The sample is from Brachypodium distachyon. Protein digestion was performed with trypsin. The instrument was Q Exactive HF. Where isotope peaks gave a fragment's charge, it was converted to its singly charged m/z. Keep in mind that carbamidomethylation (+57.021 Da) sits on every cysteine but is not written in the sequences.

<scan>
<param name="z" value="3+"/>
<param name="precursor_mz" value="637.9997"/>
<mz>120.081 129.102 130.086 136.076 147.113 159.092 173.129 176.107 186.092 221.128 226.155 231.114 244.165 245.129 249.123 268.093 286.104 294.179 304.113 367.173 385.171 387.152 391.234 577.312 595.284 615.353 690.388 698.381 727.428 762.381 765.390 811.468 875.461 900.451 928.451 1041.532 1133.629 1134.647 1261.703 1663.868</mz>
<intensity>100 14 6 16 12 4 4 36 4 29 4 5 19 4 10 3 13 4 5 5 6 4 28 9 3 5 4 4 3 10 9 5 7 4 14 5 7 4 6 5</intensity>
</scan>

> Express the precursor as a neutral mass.
1910.977 Da, calculated as (m/z − 1.00728) × 3.

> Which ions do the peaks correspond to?
147.113 -> y1 +K, 294.179 -> y2 +F, 391.234 -> y3 +P, 577.312 -> y4 +W, 1133.629 -> y9, 1261.703 -> y10 +Q, 1663.868 -> y14, 249.123 -> b2 +FT, 129.102 -> y1-18, 130.086 -> y1-17, 231.114 -> b2-18, 221.128 -> a2, 245.129 -> int(PF), 286.104 -> int(TDS-18), 304.113 -> int(TDS), 120.081 -> immonium F, 159.092 -> immonium W

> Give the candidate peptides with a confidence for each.
FTDSTVQSDIKLWPFK
Estimated probability: 99%

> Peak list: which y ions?
y1, y2, y3, y4, y9, y10 and y14.

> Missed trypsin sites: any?
The enzyme failed to cut after K11, giving a count of 1.

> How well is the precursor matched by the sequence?
The m/z should be 637.9999 in theory, so the error is -0.3 ppm.